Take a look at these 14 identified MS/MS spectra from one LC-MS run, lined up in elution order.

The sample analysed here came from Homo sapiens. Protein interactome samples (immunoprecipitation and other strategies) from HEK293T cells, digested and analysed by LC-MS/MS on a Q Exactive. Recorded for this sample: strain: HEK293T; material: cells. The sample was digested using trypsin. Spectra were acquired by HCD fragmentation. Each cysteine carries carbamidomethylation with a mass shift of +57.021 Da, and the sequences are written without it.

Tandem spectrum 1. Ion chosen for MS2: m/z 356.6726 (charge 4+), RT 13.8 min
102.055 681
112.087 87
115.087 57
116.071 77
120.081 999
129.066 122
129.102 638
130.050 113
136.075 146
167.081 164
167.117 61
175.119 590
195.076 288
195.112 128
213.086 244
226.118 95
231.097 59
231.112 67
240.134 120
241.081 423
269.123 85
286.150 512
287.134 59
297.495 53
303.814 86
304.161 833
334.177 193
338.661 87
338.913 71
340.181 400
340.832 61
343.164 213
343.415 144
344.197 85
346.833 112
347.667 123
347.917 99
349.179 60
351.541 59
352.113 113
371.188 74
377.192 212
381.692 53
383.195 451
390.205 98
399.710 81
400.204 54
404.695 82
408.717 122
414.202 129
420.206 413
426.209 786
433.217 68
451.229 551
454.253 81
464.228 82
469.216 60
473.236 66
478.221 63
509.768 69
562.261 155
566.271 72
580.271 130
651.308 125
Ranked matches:
  EEEEKKAEFER, 0.99
Order not shown by the fragments: none
What each peak is:
m/z 102.055: a1
m/z 112.087: imm(R-NH3)
m/z 120.081: imm(F)
m/z 175.119: y1
m/z 226.118: y3++
m/z 231.097: a2
m/z 241.081: b2-H2O
m/z 286.150: y2-H2O
m/z 287.134: y2-NH3
m/z 304.161: y2
m/z 381.692: y6-NH3++
m/z 390.205: y6++
m/z 433.217: y3-H2O
m/z 451.229: y3
m/z 454.253: y7++
m/z 478.221: b8-H2O++
m/z 509.768: y8-H2O++
m/z 562.261: y4-H2O
m/z 580.271: y4
m/z 651.308: y5

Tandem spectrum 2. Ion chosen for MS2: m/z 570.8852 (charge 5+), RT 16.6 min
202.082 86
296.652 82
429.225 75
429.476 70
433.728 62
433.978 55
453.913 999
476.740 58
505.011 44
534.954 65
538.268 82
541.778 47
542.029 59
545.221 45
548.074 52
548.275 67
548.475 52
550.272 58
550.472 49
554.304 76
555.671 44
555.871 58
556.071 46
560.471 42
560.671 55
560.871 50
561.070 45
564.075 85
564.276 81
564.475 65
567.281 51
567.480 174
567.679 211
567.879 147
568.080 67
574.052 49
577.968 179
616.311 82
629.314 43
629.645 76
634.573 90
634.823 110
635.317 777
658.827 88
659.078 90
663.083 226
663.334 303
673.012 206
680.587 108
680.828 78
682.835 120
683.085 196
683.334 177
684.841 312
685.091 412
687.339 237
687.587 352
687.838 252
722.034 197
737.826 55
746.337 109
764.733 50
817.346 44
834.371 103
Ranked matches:
  NSNNEKFIGDEKDKRPGSLETCRR, 0.90
Order not shown by the fragments: N3-E5, G9-D10, K12-D13, K14-R15, P16-E20, T21-R24
What each peak is:
m/z 202.082: b2
m/z 296.652: y4++
m/z 453.913: y11+++
m/z 534.954: y13+++
m/z 538.268: y9++
m/z 548.074: y23^5
m/z 548.275: y23^5 M+1
m/z 548.475: y23^5 M+2
m/z 567.281: prec-H2O^5
m/z 567.480: prec-NH3^5
m/z 567.679: prec-NH3^5 M+1
m/z 567.879: prec-NH3^5 M+2
m/z 568.080: prec-NH3^5 M+3
m/z 577.968: y14+++
m/z 635.317: y16+++
m/z 673.012: y17+++
m/z 722.034: y18+++
m/z 737.826: b13-NH3++
m/z 746.337: b13++
m/z 764.733: y19+++
m/z 817.346: b7-NH3
m/z 834.371: b7

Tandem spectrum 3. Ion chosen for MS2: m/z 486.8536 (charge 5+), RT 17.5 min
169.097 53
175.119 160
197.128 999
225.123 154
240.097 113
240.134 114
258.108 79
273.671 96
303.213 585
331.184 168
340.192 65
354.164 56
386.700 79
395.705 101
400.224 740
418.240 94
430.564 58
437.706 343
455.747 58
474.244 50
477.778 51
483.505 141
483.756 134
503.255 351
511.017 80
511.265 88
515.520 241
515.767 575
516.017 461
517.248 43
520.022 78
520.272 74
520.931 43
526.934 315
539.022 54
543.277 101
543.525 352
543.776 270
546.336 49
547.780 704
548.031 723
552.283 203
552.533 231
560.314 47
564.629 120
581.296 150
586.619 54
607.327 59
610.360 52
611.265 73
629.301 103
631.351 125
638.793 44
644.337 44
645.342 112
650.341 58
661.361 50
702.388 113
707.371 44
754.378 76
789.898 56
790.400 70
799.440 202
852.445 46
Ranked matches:
  (pyro)-QIEQEKLASMKKQDEDKDKR, 0.99
Order not shown by the fragments: Q1-I2, Q13-D14
What each peak is:
m/z 175.119: y1
m/z 197.128: a2
m/z 225.123: b2
m/z 240.097: internal EQ-H2O
m/z 258.108: internal EQ
m/z 273.671: y4++
m/z 303.213: y2
m/z 331.184: y5++
m/z 354.164: b3
m/z 386.700: y6-H2O++
m/z 395.705: y6++
m/z 418.240: y3
m/z 430.564: y10+++
m/z 474.244: y11+++
m/z 503.255: y12+++
m/z 517.248: y8++
m/z 526.934: y13+++
m/z 546.336: y4
m/z 564.629: y14+++
m/z 581.296: y9++
m/z 607.327: y15+++
m/z 611.265: b5
m/z 644.337: y5-NH3
m/z 645.342: y10++
m/z 650.341: y16+++
m/z 661.361: y5
m/z 754.378: y12++
m/z 789.898: y13++
m/z 790.400: y6
m/z 852.445: b7
Likely also present: TAPAANLASR [z=2] - y5 560.314, y6 631.351, y7 702.388, y8 799.440

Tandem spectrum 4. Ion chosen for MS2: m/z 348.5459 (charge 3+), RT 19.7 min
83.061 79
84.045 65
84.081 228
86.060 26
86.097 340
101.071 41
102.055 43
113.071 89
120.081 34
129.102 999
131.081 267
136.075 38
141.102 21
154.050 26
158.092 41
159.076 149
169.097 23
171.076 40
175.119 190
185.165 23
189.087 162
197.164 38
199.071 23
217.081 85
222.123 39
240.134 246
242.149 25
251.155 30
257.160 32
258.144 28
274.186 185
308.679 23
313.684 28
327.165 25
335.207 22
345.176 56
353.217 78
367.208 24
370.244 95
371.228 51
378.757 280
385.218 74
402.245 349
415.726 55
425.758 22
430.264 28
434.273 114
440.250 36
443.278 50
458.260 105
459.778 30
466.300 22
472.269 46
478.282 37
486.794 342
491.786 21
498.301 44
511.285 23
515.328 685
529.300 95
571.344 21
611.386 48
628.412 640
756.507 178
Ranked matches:
  ASEKILQVR, 0.99
Order not shown by the fragments: none
What each peak is:
m/z 84.045: imm(E-H2O)
m/z 84.081: imm(K-NH3)
m/z 86.097: imm(L/I)
m/z 101.071: imm(Q)
m/z 102.055: imm(E)
m/z 131.081: a2
m/z 158.092: y1-NH3
m/z 159.076: b2
m/z 175.119: y1
m/z 189.087: internal SE-CO
m/z 199.071: internal SE-H2O
m/z 217.081: internal SE
m/z 240.134: internal EK-H2O
m/z 242.149: internal LQ
m/z 257.160: y2-NH3
m/z 258.144: internal EK
m/z 274.186: y2
m/z 327.165: internal SEK-H2O
m/z 345.176: internal SEK
m/z 353.217: internal EKI-H2O
m/z 370.244: y6-NH3++
m/z 371.228: internal EKI
m/z 378.757: y6++
m/z 385.218: y3-NH3
m/z 402.245: y3
m/z 434.273: y7-H2O++
m/z 443.278: y7++
m/z 458.260: internal SEKI
m/z 478.282: y8-NH3++
m/z 486.794: y8++
m/z 498.301: y4-NH3
m/z 511.285: b5-H2O
m/z 515.328: y4
m/z 529.300: b5
m/z 611.386: y5-NH3
m/z 628.412: y5
m/z 756.507: y6

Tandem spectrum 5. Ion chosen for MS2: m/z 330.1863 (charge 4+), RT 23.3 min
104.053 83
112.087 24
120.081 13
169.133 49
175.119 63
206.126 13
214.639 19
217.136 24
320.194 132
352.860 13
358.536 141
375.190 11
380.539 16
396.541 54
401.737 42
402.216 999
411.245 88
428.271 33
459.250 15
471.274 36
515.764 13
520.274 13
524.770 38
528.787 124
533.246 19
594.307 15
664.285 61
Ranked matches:
  IMDRFNLPRR, 0.99
Order not shown by the fragments: F5-L7, P8-R9
What each peak is:
m/z 104.053: imm(M)
m/z 112.087: imm(R-NH3)
m/z 120.081: imm(F)
m/z 175.119: y1
m/z 206.126: y3-NH3++
m/z 214.639: y3++
m/z 217.136: a2
m/z 320.194: y7+++
m/z 358.536: y8+++
m/z 401.737: y6++
m/z 402.216: y9+++
m/z 411.245: y3-NH3
m/z 428.271: y3
m/z 471.274: y7-NH3++
m/z 528.787: y8-NH3++
m/z 533.246: internal DRFN
m/z 594.307: y9-NH3++

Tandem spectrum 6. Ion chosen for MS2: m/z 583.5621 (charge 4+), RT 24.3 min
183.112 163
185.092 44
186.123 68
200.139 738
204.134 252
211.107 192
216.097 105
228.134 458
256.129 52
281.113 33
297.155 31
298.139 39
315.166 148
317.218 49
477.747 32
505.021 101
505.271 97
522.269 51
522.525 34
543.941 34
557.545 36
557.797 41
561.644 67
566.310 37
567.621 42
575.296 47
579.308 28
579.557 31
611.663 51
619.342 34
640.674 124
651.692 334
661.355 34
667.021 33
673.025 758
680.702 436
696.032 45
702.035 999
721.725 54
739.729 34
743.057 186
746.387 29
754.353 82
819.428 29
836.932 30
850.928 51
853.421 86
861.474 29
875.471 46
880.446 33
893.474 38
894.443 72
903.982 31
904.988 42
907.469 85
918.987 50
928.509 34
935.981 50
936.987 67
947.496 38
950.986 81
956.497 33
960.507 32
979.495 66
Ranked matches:
  NLSPSFSRPASTIARPNM(ox)ALGK, 0.90
Order not shown by the fragments: F6-R15, P16-A19, G21-K22
What each peak is:
m/z 185.092: internal SP
m/z 186.123: y2-H2O
m/z 200.139: a2
m/z 204.134: y2
m/z 211.107: b2-NH3
m/z 228.134: b2
m/z 256.129: internal PAS
m/z 297.155: b3-H2O
m/z 298.139: b3-NH3
m/z 315.166: b3
m/z 317.218: y3
m/z 505.021: y19++++
m/z 505.271: y19++++ M+1
m/z 575.296: internal PSFSR
m/z 579.308: prec-NH3++++
m/z 579.557: prec-NH3++++ M+1
m/z 611.663: y17+++
m/z 640.674: y18+++
m/z 673.025: y19+++
m/z 702.035: y20+++
m/z 739.729: y21+++
m/z 746.387: y7
m/z 928.509: y18-CH4SO++
m/z 956.497: y9-NH3
m/z 960.507: y18++

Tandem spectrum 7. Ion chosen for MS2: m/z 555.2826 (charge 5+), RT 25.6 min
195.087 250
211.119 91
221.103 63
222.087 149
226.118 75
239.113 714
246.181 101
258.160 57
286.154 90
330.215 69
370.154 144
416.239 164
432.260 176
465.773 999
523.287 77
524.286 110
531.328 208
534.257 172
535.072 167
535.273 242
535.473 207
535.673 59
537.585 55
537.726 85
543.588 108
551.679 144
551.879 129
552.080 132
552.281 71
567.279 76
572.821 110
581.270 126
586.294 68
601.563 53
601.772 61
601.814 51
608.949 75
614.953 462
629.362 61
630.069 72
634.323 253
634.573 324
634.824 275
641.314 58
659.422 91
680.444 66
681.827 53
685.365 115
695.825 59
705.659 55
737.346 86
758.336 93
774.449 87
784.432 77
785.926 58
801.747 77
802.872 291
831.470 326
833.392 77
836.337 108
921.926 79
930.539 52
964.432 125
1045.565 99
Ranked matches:
  THMSSCRVDKPSEIVDVGDKVWVK, 0.99
Order not shown by the fragments: S4-D9, P11-E13, V23-K24
What each peak is:
m/z 211.119: a2
m/z 221.103: b2-H2O
m/z 239.113: b2
m/z 246.181: y2
m/z 258.160: internal VW-CO
m/z 286.154: internal VW
m/z 330.215: y5++
m/z 370.154: b3
m/z 416.239: y7++
m/z 432.260: y3
m/z 465.773: y8++
m/z 523.287: y9++
m/z 524.286: y14+++
m/z 531.328: y4
m/z 535.072: y23^5
m/z 535.273: y23^5 M+1
m/z 535.473: y23^5 M+2
m/z 535.673: y23^5 M+3
m/z 537.726: b9++
m/z 543.588: b14+++
m/z 551.679: prec-H2O^5
m/z 551.879: prec-NH3^5
m/z 552.080: prec-NH3^5 M+1
m/z 552.281: prec-NH3^5 M+2
m/z 572.821: y10++
m/z 601.772: b10++
m/z 614.953: b16+++
m/z 629.362: y11++
m/z 641.314: internal PSEIVD
m/z 659.422: y5
m/z 685.365: y12-NH3++
m/z 758.336: b13++
m/z 774.449: y6
m/z 785.926: y14++
m/z 801.747: y21+++
m/z 831.470: y7
m/z 921.926: b16++
m/z 930.539: y8
m/z 1045.565: y9

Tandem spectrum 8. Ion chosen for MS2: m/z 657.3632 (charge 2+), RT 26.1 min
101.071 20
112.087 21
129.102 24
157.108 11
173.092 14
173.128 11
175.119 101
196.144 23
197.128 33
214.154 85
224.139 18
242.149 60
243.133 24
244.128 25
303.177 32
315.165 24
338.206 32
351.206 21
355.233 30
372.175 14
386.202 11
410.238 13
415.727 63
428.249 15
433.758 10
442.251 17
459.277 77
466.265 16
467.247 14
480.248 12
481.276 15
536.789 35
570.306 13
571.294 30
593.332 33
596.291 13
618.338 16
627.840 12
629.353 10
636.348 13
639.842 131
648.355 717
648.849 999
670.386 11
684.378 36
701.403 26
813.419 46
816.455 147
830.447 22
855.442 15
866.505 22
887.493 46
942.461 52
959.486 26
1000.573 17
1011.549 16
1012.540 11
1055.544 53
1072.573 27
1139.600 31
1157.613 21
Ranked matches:
  QLLEELERQR, 0.99
Order not shown by the fragments: L6-E7
What each peak is:
m/z 101.071: a1
m/z 112.087: imm(R-NH3)
m/z 157.108: y1-H2O
m/z 175.119: y1
m/z 214.154: a2
m/z 224.139: b2-H2O
m/z 242.149: b2
m/z 243.133: internal LE
m/z 303.177: y2
m/z 338.206: b3-NH3
m/z 351.206: y5++
m/z 355.233: b3
m/z 372.175: internal LEE
m/z 415.727: y6++
m/z 442.251: y3-NH3
m/z 459.277: y3
m/z 466.265: b4-H2O
m/z 467.247: b4-NH3
m/z 480.248: y7++
m/z 536.789: y8++
m/z 570.306: b9++
m/z 571.294: y4-NH3
m/z 593.332: y9++
m/z 596.291: b5-NH3
m/z 648.355: prec-H2O++
m/z 648.849: prec-NH3++
m/z 684.378: y5-NH3
m/z 701.403: y5
m/z 813.419: y6-NH3
m/z 830.447: y6
m/z 855.442: b7
m/z 942.461: y7-NH3
m/z 959.486: y7
m/z 1011.549: b8
m/z 1055.544: y8-NH3
m/z 1072.573: y8
m/z 1139.600: b9

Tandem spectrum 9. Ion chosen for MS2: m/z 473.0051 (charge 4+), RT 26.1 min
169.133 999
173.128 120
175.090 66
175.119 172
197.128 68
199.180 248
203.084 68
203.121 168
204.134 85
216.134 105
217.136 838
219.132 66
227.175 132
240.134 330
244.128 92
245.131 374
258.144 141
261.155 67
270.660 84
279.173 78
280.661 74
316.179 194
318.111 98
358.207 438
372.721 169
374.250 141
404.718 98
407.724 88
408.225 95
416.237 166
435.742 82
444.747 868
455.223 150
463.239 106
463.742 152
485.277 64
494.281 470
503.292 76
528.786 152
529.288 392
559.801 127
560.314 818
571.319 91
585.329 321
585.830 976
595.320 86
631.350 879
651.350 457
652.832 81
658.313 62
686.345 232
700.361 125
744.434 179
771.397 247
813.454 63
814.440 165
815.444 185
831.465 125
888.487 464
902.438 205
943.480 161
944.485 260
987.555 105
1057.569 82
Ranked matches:
  SKQQIDAMVGSLAGEAKR, 0.99
Order not shown by the fragments: S1-K2, Q3-I5, A16-K17
What each peak is:
m/z 175.090: internal AM-CO
m/z 175.119: y1
m/z 203.084: internal AM
m/z 216.134: b2
m/z 240.134: internal GSL-H2O
m/z 244.128: internal VGS
m/z 258.144: internal GSL
m/z 280.661: y5++
m/z 316.179: y6++
m/z 318.111: internal DAM
m/z 372.721: y7++
m/z 374.250: y3
m/z 407.724: y8-NH3++
m/z 416.237: y8++
m/z 435.742: y9-H2O++
m/z 444.747: y9++
m/z 455.223: b4-NH3
m/z 485.277: y4-H2O
m/z 494.281: y10++
m/z 503.292: y4
m/z 559.801: y11++
m/z 560.314: y5
m/z 585.329: b5
m/z 595.320: y12++
m/z 631.350: y6
m/z 652.832: y13++
m/z 700.361: b6
m/z 744.434: y7
m/z 771.397: b7
m/z 813.454: y8-H2O
m/z 814.440: y8-NH3
m/z 831.465: y8
m/z 888.487: y9
m/z 902.438: b8
m/z 987.555: y10
Likely also present: LMLLEKDVNPGGK [z=3] - y2 204.134, b2 245.131, y3 261.155, y4 358.207, y6 571.319, y7 686.345, y9 943.480

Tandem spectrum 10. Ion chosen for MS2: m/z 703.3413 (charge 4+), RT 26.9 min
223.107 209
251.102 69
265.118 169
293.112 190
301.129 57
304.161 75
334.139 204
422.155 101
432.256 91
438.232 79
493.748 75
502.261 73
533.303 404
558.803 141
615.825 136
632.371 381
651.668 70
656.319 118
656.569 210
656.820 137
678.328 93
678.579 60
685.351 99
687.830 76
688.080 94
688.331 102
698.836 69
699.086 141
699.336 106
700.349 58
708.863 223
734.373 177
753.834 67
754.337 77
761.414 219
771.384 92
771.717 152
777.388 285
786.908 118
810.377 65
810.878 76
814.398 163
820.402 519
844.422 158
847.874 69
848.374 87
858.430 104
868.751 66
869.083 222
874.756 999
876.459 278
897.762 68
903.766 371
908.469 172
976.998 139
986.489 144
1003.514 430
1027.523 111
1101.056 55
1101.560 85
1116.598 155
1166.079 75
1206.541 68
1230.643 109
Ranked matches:
  TSYEEFTHKDGVWNLQNEVTKER, 0.99
Order not shown by the fragments: G11-V12, E22-R23
What each peak is:
m/z 223.107: internal SY-CO
m/z 251.102: internal SY
m/z 265.118: internal YE-CO
m/z 293.112: internal YE
m/z 301.129: internal WN
m/z 304.161: y2
m/z 334.139: b3-H2O
m/z 422.155: internal YEE
m/z 432.256: y3
m/z 438.232: y7++
m/z 493.748: y8-NH3++
m/z 502.261: y8++
m/z 533.303: y4
m/z 558.803: y9++
m/z 615.825: y10++
m/z 632.371: y5
m/z 651.668: y16+++
m/z 656.319: y21++++
m/z 656.569: y21++++ M+1
m/z 656.820: y21++++ M+2
m/z 685.351: y17+++
m/z 698.836: prec-H2O++++
m/z 699.086: prec-NH3++++
m/z 699.336: prec-NH3++++ M+1
m/z 700.349: y11-NH3++
m/z 708.863: y11++
m/z 734.373: y18+++
m/z 761.414: y6
m/z 777.388: y19+++
m/z 786.908: y13++
m/z 820.402: y20+++
m/z 844.422: y14++
m/z 847.874: b14++
m/z 848.374: b14++ M+1
m/z 858.430: y7-NH3
m/z 874.756: y21+++
m/z 903.766: y22+++
m/z 908.469: y15++
m/z 976.998: y16++
m/z 986.489: y8-NH3
m/z 1003.514: y8
m/z 1027.523: y17++
m/z 1101.056: y18++
m/z 1101.560: y18++ M+1
m/z 1116.598: y9
m/z 1230.643: y10

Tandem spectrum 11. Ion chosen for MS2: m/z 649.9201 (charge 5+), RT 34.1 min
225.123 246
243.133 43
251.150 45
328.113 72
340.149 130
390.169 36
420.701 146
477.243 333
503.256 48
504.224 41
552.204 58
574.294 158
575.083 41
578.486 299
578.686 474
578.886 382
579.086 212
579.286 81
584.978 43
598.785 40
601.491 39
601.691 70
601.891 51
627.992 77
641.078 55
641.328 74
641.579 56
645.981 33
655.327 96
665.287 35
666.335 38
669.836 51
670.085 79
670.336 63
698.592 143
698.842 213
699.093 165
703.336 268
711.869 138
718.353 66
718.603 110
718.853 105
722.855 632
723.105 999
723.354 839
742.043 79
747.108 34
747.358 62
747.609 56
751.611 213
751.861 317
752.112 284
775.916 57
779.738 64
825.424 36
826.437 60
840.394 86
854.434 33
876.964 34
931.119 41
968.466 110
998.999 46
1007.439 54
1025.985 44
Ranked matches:
  ELDPDDSHLNLDETTKLLQDLHEAQAER, 0.99
Order not shown by the fragments: E1-L2, N10-L11, Q19-D20, Q25-R28
What each peak is:
m/z 225.123: b2-H2O
m/z 243.133: b2
m/z 328.113: internal DPD
m/z 340.149: b3-H2O
m/z 420.701: y7++
m/z 477.243: y8++
m/z 503.256: y4
m/z 552.204: internal PDDSH
m/z 574.294: y5
m/z 578.486: y25^5
m/z 578.686: y25^5 M+1
m/z 578.886: y25^5 M+2
m/z 579.086: y25^5 M+3
m/z 584.978: y15+++
m/z 598.785: y10++
m/z 601.491: y26^5
m/z 601.691: y26^5 M+1
m/z 601.891: y26^5 M+2
m/z 627.992: y16+++
m/z 655.327: y11++
m/z 665.287: internal PDDSHL
m/z 666.335: y17+++
m/z 703.336: y6
m/z 711.869: y12++
m/z 742.043: y19+++
m/z 775.916: y13++
m/z 779.738: y20+++
m/z 825.424: y21+++
m/z 826.437: y14++
m/z 840.394: y7
m/z 854.434: y22+++
m/z 876.964: y15++
m/z 931.119: y24+++
m/z 998.999: y17++

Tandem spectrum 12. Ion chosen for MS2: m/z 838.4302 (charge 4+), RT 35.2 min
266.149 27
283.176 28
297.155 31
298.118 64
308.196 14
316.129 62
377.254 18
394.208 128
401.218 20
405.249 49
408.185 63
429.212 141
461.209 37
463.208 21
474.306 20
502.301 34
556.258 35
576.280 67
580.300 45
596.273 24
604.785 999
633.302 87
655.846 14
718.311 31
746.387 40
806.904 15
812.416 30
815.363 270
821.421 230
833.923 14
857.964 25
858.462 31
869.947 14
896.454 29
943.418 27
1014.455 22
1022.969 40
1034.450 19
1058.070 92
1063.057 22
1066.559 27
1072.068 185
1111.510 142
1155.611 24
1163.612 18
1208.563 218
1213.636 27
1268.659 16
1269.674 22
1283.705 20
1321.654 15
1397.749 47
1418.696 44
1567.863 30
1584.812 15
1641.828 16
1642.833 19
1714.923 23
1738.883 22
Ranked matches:
  (ac)-SWLFGINKGPKGEGAGPPPPLPPAQPGAEGGGDR, 0.99
Order not shown by the fragments: S1-W2, N7-A15, G27-E29, G30-R34
What each peak is:
m/z 266.149: internal PPA
m/z 283.176: internal KGP
m/z 297.155: internal PAQ
m/z 298.118: b2-H2O
m/z 308.196: internal PPL
m/z 316.129: b2
m/z 394.208: internal PPAQ
m/z 401.218: a3
m/z 405.249: internal PPPL
m/z 408.185: y9++
m/z 429.212: b3
m/z 461.209: y5
m/z 463.208: y10-H2O++
m/z 502.301: internal PPPPL
m/z 556.258: y12++
m/z 576.280: b4
m/z 580.300: b17+++
m/z 596.273: y13-NH3++
m/z 604.785: y13++
m/z 633.302: b5
m/z 655.846: b12-NH3++
m/z 718.311: y8
m/z 746.387: b6
m/z 806.904: y17++
m/z 812.416: b16-H2O++
m/z 815.363: y9
m/z 821.421: b16++
m/z 833.923: prec-H2O++++
m/z 869.947: b17++
m/z 943.418: y10
m/z 1014.455: y11
m/z 1063.057: b21-H2O++
m/z 1072.068: b21++
m/z 1111.510: y12
m/z 1208.563: y13
m/z 1268.659: b25++
m/z 1321.654: y14
m/z 1418.696: y15
m/z 1584.812: b15
m/z 1641.828: b16
m/z 1642.833: b16 M+1
m/z 1738.883: b17

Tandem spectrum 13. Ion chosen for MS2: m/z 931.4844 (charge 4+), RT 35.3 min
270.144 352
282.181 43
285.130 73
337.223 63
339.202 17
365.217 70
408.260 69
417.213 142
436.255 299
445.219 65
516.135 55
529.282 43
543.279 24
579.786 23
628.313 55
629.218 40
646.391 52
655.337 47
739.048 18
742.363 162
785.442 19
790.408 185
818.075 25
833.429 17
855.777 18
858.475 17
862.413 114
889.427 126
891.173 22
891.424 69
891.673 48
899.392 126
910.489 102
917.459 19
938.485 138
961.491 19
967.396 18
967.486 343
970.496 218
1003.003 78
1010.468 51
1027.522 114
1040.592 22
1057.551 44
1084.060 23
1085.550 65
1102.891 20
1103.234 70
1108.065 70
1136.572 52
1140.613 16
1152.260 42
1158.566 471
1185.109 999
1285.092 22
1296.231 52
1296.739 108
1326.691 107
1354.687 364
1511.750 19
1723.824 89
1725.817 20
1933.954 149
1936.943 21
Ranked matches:
  (ac)-AGVFPYRGPGNPVPGPLAPLPDYMSEEKLQEKAR, 0.90
Order not shown by the fragments: A1-V3, P5-R7, G8-N11, P16-L17, P19-L20, P21-D22, Y23-R34
What each peak is:
m/z 270.144: b3
m/z 282.181: internal PLA
m/z 339.202: internal GPLA
m/z 365.217: internal PGPL
m/z 417.213: b4
m/z 436.255: internal PGPLA
m/z 579.786: b11++
m/z 628.313: b12++
m/z 739.048: y19+++
m/z 790.408: y21+++
m/z 833.429: b7
m/z 855.777: y23+++
m/z 862.413: y14++
m/z 967.486: y16++
m/z 1003.003: y17++
m/z 1102.891: y30+++
m/z 1103.234: y30+++ M+1
m/z 1108.065: y19++
m/z 1136.572: y20++
m/z 1158.566: b11
m/z 1185.109: y21++
m/z 1326.691: a13
m/z 1354.687: b13
m/z 1511.750: y12
m/z 1723.824: y14
m/z 1933.954: y16

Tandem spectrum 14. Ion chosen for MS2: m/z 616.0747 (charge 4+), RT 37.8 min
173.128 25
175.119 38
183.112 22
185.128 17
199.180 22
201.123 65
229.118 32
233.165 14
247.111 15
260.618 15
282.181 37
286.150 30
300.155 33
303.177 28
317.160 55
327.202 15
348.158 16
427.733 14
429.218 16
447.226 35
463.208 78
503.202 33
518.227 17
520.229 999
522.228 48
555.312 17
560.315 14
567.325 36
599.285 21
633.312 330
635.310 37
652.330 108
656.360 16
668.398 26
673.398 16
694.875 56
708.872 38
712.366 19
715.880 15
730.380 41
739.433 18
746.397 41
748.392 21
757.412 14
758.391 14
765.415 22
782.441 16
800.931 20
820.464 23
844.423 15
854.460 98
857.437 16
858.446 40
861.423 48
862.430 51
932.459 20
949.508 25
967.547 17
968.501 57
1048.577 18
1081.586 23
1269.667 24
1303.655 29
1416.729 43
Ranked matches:
  VTVM(ox)STINPTKDLLADLIGCQR, 0.99
Order not shown by the fragments: V1-T2, V3-M4, S5-T6, P9-D12
What each peak is:
m/z 173.128: a2
m/z 175.119: y1
m/z 183.112: b2-H2O
m/z 185.128: internal LA
m/z 201.123: b2
m/z 229.118: internal DL
m/z 247.111: internal VM(ox)
m/z 260.618: y4++
m/z 282.181: b3-H2O
m/z 286.150: y2-NH3
m/z 300.155: internal LAD
m/z 303.177: y2
m/z 317.160: y5++
m/z 327.202: internal PTK
m/z 348.158: internal TVM(ox)
m/z 429.218: b4-H2O
m/z 447.226: b4
m/z 463.208: y3
m/z 503.202: y4-NH3
m/z 520.229: y4
m/z 555.312: internal PTKDL
m/z 633.312: y5
m/z 635.310: b6
m/z 652.330: b12++
m/z 668.398: internal PTKDLL
m/z 708.872: b13++
m/z 730.380: b7-H2O
m/z 746.397: y6
m/z 748.392: b7
m/z 765.415: b14++
m/z 800.931: b15++
m/z 844.423: b8-H2O
m/z 858.446: b16++
m/z 861.423: y7
m/z 862.430: b8
m/z 932.459: y8
m/z 1303.655: b12
m/z 1416.729: b13